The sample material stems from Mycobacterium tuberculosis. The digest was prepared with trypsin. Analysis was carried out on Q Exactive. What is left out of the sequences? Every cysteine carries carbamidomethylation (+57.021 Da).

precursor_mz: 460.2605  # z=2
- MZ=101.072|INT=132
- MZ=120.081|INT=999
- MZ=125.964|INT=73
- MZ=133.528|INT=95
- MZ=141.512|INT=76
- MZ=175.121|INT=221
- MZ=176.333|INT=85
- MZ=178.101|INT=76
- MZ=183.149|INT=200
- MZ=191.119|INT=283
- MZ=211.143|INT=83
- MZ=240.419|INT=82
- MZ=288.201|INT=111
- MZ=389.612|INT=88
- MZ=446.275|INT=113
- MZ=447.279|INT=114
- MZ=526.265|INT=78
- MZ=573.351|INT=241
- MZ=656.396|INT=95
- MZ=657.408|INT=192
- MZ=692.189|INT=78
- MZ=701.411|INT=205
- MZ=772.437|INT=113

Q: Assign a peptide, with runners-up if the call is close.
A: FAQWVIR, 99%

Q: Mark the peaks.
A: {"immonium F": 120.081, "a2": 191.119, "y4": 573.351, "y1": 175.121, "y5": 701.411, "immonium Q": 101.072, "y6": 772.437, "y2": 288.201}

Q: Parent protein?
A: Sulfite reductase [ferredoxin] (sir, P9WJ03), residues 542 to 548.